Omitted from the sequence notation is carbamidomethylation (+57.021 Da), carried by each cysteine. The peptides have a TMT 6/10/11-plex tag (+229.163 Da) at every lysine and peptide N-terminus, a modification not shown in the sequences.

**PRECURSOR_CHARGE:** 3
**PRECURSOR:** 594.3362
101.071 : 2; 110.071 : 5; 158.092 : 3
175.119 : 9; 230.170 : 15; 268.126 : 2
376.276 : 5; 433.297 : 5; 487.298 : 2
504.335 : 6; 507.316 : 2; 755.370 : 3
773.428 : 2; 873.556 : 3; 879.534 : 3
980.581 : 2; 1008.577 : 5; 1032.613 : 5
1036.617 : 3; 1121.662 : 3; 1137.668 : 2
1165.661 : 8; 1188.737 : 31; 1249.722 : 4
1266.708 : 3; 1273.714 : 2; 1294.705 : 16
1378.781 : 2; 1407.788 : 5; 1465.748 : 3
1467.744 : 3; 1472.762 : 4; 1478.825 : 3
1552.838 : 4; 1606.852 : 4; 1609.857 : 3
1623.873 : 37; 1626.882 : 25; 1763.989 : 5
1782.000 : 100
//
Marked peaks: y(1) (175.119), y(7) (773.428), b(3) (879.534), b(4) (1008.577), b(5) (1121.662), b(6) (1249.722), b(8) (1478.825), y(1)-NH3 (158.092), a(4) (980.581), Imm-Q (101.071), whole tag (230.170)
Sequences that fit:
1. KYEELQQTAGR - 85%
2. anything else - 15%
Modifications: only the fixed ones
Formula: C72[13C]8H131N19[15N]2O24
Calculated monoisotopic mass: 1779.9885 Da
Precursor mass error: -1.0 ppm
Share of listed intensity explained: 15%
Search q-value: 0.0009
Protein: Keratin, type II cytoskeletal 5 (KRT5, P13647)
Protein positions: 364-374
Organism: Homo sapiens
Peptide ends: one end was not made by the enzyme

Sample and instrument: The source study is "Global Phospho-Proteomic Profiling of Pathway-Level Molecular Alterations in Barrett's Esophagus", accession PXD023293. Taxonomy: Homo sapiens. Sample details: material: esophageal biopsy; multiplexed: Barrett's esophagus, paired adjacent normal and non-Barrett's control biopsies. Proteins were cut into peptides with trypsin. Which instrument? Q Exactive HF-X. Fragment m/z values are singly charged equivalents where a charge could be assigned, and as recorded otherwise.